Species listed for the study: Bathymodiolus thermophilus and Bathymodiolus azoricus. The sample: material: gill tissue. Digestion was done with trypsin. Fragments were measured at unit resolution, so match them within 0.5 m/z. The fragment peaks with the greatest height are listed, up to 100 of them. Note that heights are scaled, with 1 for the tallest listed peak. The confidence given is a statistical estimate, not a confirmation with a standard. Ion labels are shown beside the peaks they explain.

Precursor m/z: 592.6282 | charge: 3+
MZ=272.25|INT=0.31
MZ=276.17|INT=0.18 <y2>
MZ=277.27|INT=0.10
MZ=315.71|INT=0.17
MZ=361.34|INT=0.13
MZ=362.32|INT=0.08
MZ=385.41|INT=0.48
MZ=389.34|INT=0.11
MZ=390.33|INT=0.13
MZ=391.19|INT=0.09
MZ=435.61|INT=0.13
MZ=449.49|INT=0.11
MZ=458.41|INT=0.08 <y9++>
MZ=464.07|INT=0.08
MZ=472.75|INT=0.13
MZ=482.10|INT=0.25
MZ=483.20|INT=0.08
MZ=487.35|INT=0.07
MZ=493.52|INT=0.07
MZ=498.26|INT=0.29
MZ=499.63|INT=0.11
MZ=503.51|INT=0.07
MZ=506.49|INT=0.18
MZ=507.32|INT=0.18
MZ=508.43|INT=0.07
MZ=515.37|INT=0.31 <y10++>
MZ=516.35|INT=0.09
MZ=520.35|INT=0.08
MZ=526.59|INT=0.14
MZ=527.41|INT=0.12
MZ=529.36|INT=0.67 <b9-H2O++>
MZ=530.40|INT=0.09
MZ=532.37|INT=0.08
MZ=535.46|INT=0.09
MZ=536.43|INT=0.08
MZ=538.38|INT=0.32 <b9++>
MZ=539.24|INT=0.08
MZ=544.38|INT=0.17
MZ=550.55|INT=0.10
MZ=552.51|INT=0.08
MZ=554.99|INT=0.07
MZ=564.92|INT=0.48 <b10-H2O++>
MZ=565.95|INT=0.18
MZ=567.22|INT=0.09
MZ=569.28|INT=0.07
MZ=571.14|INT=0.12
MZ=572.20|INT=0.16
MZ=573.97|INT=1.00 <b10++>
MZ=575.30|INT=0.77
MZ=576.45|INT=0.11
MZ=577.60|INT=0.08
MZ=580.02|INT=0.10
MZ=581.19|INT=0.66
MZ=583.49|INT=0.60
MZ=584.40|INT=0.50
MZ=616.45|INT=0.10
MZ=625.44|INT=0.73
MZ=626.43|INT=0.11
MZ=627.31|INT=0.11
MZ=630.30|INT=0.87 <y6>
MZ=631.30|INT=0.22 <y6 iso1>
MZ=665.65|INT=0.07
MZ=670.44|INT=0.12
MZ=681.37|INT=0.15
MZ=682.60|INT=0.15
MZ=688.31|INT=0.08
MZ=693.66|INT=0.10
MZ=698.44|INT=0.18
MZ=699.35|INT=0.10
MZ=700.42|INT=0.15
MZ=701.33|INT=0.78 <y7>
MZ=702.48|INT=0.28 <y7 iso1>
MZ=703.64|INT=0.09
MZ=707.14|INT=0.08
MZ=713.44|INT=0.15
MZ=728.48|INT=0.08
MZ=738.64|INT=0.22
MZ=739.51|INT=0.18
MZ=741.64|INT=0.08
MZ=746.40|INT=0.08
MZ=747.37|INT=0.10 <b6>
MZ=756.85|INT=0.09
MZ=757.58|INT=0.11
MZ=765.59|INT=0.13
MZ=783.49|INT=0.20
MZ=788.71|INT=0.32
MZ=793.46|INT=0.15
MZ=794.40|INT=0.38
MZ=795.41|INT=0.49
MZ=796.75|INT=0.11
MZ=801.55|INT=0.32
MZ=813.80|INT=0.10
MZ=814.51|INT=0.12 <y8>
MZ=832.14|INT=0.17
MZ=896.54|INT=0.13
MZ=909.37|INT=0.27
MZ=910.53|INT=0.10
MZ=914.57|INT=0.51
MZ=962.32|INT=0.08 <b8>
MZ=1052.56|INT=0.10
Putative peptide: MNIM(ox)QLNTLAPAEGEK
Estimated probability: 55%
Could also be: M(ox)NIMQLNTLAPAEGEK (confidence 40%)
Same sequence; the site is what is uncertain.
Precursor neutral mass: 1774.863 Da